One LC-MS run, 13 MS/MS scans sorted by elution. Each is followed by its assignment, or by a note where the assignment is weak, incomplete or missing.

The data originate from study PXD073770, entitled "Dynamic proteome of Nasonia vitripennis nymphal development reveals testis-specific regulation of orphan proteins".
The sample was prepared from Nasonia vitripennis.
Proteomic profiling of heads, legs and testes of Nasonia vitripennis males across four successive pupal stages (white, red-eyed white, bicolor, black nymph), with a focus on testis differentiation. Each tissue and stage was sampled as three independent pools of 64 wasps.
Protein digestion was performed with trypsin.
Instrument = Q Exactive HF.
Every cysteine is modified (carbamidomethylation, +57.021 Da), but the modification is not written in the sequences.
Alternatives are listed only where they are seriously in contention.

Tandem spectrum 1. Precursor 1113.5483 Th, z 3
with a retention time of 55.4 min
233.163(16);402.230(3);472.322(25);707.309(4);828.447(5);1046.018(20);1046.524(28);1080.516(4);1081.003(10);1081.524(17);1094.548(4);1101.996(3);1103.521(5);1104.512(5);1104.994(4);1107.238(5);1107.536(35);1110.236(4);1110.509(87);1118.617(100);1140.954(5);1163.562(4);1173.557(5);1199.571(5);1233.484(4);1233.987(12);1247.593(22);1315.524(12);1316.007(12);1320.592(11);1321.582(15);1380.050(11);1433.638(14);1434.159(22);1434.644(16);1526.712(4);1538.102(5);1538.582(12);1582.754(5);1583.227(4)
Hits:
#1 GVAEANKGYLEDRRPSSNCDPYAVTDALIR at M+1 [0.60]
Fragment matches: y4 at 472.322, y18++ at 1046.018, y18++ iso1 at 1046.524, y19-H2O++ at 1094.548, b20-NH3++ at 1101.996, y19++ at 1103.521, parent-NH3+++ at 1107.536, b20++ at 1110.509, y10 at 1118.617, b12 at 1247.593, b26++ at 1433.638, y28-NH3++ at 1582.754

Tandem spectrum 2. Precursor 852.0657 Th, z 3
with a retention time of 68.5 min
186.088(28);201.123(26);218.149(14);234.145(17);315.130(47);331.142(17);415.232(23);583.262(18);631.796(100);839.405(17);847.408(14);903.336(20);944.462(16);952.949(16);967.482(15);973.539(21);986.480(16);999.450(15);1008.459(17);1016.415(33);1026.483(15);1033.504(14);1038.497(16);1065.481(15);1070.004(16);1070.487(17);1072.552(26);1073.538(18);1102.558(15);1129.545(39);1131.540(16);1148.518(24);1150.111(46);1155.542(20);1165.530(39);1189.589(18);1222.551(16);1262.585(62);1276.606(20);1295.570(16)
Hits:
#1 DMHGDSPYLIM[+15.9949]FGPDICGPGTKK at M+2 [0.60]
Fragment matches: b8 at 903.336, b9 at 1016.415, y10 at 1072.552, y11 at 1129.545

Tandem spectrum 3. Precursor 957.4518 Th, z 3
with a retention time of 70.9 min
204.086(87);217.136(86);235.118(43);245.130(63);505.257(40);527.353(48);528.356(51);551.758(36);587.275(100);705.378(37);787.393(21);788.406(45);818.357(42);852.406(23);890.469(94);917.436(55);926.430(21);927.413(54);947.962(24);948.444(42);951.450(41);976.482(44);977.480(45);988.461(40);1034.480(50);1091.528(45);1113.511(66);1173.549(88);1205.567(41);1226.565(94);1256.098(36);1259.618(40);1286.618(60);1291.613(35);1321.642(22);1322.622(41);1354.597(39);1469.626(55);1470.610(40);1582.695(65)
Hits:
#1 ATRAESSDVANAILDGADCVM[+15.9949]LSGETAK at M+2 [0.90]
Modified residues: oxidation on M21 | Theoretical neutral mass: 2867.3277 Da
Fragment matches: y5 at 505.257, b11++ at 551.758, b12++ at 587.275, y7 at 705.378, y8-CH4SO at 788.406, b8 at 818.357, y8 at 852.406, b9 at 917.436, b10 at 988.461, b12 at 1173.549, y24-NH3++ at 1226.565, b13 at 1286.618, y13 at 1354.597, y14 at 1469.626, y15 at 1582.695

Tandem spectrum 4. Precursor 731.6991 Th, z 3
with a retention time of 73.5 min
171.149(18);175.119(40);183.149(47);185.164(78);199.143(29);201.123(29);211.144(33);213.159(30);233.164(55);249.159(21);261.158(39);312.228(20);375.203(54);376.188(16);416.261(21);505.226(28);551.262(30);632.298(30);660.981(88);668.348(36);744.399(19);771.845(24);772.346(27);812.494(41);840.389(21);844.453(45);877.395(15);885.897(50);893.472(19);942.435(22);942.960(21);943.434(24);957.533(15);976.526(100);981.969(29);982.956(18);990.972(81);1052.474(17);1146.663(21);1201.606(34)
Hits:
#1 IVPIVEPEILPDGDHDLQR plus a calcium ion in place of two protons (+37.947 Da), site not determined [0.90]
Source protein: Fructose-bisphosphate aldolase (100118253, A0A7M7Q3V4)
Fragment matches: y1 at 175.119, a2 at 185.164, b2 at 213.159, y3 at 416.261, y17+++ at 660.981, y5 at 668.348, y13++ at 771.845, y13++ iso1 at 772.346, y7 at 840.389, y15-NH3++ at 877.395, y15++ at 885.897, y16++ at 942.435, y17-H2O++ at 981.969, y17++ at 990.972, y9 at 1052.474

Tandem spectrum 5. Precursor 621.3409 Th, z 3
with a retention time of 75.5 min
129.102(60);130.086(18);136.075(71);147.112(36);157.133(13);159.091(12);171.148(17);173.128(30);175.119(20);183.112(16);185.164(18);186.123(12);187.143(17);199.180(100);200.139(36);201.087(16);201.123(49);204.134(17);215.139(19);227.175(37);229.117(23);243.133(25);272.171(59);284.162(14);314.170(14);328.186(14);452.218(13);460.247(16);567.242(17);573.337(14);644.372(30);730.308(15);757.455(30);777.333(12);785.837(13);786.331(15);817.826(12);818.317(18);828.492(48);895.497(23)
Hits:
#1 NLNEQAADKILLEYVK at M+1 [0.30]
#2 N[+0.9840]LNEQAADKILLEYVK [0.25]
The extra dalton could be deamidation or an isotope peak.
Fragment matches, taking the likeliest candidate: y1-H2O at 129.102, y1-NH3 at 130.086, imm Y at 136.075, y1 at 147.112, a2 at 200.139

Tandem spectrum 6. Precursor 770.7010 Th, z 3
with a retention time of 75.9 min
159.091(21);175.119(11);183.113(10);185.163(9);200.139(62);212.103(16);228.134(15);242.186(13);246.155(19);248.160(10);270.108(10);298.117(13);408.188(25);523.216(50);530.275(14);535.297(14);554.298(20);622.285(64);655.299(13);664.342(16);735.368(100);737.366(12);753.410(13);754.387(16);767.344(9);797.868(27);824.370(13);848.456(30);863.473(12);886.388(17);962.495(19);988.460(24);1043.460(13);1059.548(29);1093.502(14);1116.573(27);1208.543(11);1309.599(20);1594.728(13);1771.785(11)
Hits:
#1 KIW[+31.9898]CFGPDGTGPNILVDCTK [0.85]
Modified residues: dioxidation on W3 | Theoretical neutral mass: 2309.0820 Da | Precursor mass error: -0.4 ppm | Source protein: Tr-type G domain-containing protein (A0A7M7G7I0)
Fragment matches: imm W at 159.091, NI-CO internal at 200.139, PN internal at 212.103, NI internal at 228.134, b2 at 242.186, y2 at 248.160, GPD internal at 270.108, y3 at 408.188, y4 at 523.216, y9++ at 530.275, y5 at 622.285, y6 at 735.368, b6 at 824.370, y7 at 848.456, y8 at 962.495, y9 at 1059.548, y10 at 1116.573

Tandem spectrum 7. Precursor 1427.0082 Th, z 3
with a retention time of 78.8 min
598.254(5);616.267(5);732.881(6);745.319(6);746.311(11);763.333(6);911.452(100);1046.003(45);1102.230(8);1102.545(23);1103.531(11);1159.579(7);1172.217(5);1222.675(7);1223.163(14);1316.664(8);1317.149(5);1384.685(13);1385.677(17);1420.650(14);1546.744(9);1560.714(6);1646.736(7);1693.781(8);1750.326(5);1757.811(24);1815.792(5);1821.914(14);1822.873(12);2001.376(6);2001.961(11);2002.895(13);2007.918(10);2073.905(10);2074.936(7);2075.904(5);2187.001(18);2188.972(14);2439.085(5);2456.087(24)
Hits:
#1 SNTGGQAFPQCVFDHWQILPGDPMEAGTRPHQVVQDTR at M+2 [0.60]
Fragment matches: b7-H2O at 598.254, b7 at 616.267, y13++ at 732.881, b8-H2O at 745.319, b8-NH3 at 746.311, b8 at 763.333, y16++ at 911.452, y19++ at 1046.003, y20++ at 1102.545, y24++ at 1384.685, parent-NH3+++ at 1420.650, y16 at 1821.914, y31-NH3++ at 1822.873, b18 at 2073.905, b19 at 2187.001, b22-NH3 at 2439.085, b22 at 2456.087

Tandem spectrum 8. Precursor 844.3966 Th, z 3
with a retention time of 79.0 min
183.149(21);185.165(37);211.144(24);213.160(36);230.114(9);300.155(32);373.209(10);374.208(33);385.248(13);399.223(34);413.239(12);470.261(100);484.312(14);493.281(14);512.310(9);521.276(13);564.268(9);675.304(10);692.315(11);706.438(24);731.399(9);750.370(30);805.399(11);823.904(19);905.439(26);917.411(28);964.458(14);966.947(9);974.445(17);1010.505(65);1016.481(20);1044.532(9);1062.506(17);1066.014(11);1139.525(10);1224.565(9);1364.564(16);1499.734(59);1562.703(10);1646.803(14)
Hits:
#1 GNTQVVVPFLTESYSSSQDPPEK plus a sodium ion in place of a proton (+21.982 Da), site not determined [0.40]
Fragment matches: y3 at 373.209, y4 at 470.261, y16++ at 917.411, y17++ at 966.947, y9 at 974.445, y18++ at 1016.481, y19++ at 1066.014

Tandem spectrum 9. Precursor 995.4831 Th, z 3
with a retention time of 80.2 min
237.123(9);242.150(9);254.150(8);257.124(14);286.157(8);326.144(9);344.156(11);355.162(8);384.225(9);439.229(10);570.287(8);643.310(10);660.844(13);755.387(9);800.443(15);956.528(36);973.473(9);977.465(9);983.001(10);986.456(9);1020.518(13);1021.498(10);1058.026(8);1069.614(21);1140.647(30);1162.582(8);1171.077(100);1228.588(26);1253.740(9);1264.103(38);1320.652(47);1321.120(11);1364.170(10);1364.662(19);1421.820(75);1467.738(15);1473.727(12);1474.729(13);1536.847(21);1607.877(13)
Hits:
#1 AGQSLADPEQYENLFPGYRESLEIEK at M+1 [0.90]
Modified residues: none | Theoretical neutral mass: 2982.4247 Da
Fragment matches: b3 at 257.124, b4-H2O at 326.144, b4 at 344.156, PEQ internal at 355.162, b5-H2O at 439.229, b7 at 643.310, y11++ at 660.844, y17++ at 1058.026, y19++ at 1171.077, y20++ at 1228.588, y21++ at 1264.103, y22++ at 1320.652, y23++ at 1364.170, y23++ iso1 at 1364.662, y12 at 1467.738

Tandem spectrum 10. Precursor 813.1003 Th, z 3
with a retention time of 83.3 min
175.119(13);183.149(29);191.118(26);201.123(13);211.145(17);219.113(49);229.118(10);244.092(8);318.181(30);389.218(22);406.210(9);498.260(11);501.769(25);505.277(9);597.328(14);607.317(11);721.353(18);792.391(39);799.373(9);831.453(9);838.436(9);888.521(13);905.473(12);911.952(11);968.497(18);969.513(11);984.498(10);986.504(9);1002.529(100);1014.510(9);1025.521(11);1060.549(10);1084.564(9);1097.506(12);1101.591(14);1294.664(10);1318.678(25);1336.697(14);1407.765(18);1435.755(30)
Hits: no confident match

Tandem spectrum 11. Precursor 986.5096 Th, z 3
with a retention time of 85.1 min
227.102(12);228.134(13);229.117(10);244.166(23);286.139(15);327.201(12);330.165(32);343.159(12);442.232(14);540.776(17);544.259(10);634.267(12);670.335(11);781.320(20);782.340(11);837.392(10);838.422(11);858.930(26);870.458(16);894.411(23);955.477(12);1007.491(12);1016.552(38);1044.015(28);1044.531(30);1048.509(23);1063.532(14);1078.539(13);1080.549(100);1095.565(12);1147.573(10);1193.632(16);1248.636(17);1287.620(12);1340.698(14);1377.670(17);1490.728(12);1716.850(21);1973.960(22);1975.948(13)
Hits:
#1 SIEVDLNVLPFCTQFIPM[+15.9949]EVINHPK at M+1 [0.85]
Modified residues: oxidation on M18 | Theoretical neutral mass: 2955.4874 Da | Source protein: 10-formyltetrahydrofolate dehydrogenase (100119020, A0A7M7G7T3)
Fragment matches: y2 at 244.166, LNV internal at 327.201, b3 at 330.165, DLN internal at 343.159, VDLN internal at 442.232, y9++ at 540.776, b5 at 544.259, PFCTQ internal at 634.267, b8 at 870.458, y9-CH4SO at 1016.552, y17++ at 1044.015, y9-NH3 at 1063.532, y9 at 1080.549, y10 at 1193.632, y11 at 1340.698, y16 at 1973.960

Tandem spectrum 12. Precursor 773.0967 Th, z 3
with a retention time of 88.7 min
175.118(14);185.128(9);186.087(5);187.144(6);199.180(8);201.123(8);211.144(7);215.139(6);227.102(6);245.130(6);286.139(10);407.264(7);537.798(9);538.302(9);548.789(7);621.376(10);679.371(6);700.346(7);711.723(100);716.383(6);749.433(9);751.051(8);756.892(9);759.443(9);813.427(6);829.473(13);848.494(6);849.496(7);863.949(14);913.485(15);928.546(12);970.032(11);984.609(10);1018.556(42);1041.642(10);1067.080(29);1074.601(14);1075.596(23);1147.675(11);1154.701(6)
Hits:
#1 LAPPLVTLLSSEPEVQYVALR plus a sodium ion in place of a proton (+21.982 Da), site not determined [0.90]
Fragment matches: y1 at 175.118, b2 at 185.128, TL-CO internal at 187.144, VT internal at 201.123, PL internal at 211.144, TL internal at 215.139, PE internal at 227.102, PPLV internal at 407.264, y9++ at 537.798, y9++ iso1 at 538.302, y5 at 621.376, y18+++ at 679.371, y12++ at 700.346, y19+++ at 711.723, y6 at 749.433, y13++ at 756.892, y14++ at 813.427, y7 at 848.494, y7 iso1 at 849.496, y15++ at 863.949, y16++ at 913.485, y17++ at 970.032, y18++ at 1018.556, y19++ at 1067.080, y9 at 1074.601

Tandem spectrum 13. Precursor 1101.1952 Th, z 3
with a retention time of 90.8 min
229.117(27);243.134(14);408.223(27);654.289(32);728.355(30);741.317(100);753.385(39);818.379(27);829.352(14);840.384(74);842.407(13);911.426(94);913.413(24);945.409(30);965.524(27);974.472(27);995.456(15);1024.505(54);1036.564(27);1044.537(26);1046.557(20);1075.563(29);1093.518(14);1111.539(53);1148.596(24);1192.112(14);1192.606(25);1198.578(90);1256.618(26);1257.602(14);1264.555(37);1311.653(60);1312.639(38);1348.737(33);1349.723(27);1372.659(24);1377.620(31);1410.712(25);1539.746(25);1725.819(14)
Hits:
#1 EKM[+15.9949]DLIDLEDDQIDAEVLSSLAVSMDNFK at M+2 [0.90]
Modified residues: oxidation on M3 | Theoretical neutral mass: 3298.5473 Da | Source protein: vesicle-fusing ATPase (A0A7M7G6V3)
Fragment matches: DL internal at 229.117, LE internal at 243.134, y3 at 408.223, y5 at 654.289, b6-H2O at 728.355, y6 at 741.317, y7 at 840.384, y8 at 911.426, b16++ at 945.409, b8 at 974.472, y9 at 1024.505, y10-H2O at 1093.518, y10 at 1111.539, y11 at 1198.578, y12 at 1311.653, y13 at 1410.712, y14 at 1539.746, y16 at 1725.819